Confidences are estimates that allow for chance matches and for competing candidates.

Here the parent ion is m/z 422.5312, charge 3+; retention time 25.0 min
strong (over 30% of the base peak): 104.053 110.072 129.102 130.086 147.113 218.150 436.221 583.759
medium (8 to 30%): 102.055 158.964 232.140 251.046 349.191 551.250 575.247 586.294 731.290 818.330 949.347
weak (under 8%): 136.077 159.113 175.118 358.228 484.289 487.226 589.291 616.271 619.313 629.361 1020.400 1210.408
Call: VSRENEDSMAK, 99%
Modified residues: none; Mass error: +0.0 ppm; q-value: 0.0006; Protein match: Eukaryotic translation initiation factor 3 subunit C (NIP1, P32497); Position in protein: 205-215; Observed mass: 1264.572 Da; Order not shown by the fragments: S2-N5
Matched peaks:
| m/z | ion |
|---|---|
| 102.06 | E immonium |
| 104.05 | M immonium |
| 129.10 | y1-H2O |
| 130.09 | y1-NH3 |
| 147.11 | y1 |
| 159.11 | a2 |
| 218.15 | y2 |
| 349.19 | y3 |
| 436.22 | y4 |
| 487.23 | internal SREN |
| 551.25 | y5 |
| 575.25 | y10-NH3 2+ |
| 583.76 | y10 2+ |
| 586.29 | b5 |

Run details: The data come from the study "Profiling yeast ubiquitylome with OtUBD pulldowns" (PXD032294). The analysed material came from Saccharomyces cerevisiae. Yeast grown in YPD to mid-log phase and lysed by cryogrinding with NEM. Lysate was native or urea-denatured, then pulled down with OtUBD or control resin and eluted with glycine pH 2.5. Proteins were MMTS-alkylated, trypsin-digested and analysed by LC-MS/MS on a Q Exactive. Conditions of this sample: material: whole cell lysate, affinity pulldown eluate; medium: YPD; time: mid-exponential phase. Digestion was done with trypsin. Instrument of acquisition: Q Exactive.